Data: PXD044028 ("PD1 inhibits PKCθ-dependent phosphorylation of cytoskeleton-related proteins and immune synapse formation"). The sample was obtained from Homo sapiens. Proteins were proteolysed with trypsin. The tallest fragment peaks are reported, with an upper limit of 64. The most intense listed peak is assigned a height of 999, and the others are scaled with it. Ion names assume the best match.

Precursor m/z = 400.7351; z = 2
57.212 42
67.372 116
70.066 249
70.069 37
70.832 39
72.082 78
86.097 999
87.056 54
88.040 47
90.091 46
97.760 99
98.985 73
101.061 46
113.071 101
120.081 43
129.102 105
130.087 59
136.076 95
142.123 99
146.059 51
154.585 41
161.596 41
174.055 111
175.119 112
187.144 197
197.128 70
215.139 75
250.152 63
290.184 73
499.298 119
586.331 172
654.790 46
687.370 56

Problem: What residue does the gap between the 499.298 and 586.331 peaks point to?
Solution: Observed 87.033, residue mass 87.032, matched to serine (S).

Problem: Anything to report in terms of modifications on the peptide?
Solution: No modification to report.

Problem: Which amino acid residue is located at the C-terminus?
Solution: R, that is, arginine.

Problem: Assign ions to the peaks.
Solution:
86.10 → immonium L/I
70.07 → immonium P
187.14 → a2
586.33 → y5
499.30 → y4
175.12 → y1
215.14 → b2
197.13 → b2-H2O
250.15 → y4 2+
87.06 → immonium N

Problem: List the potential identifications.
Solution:
1. ITSPNIR (confidence 0.90)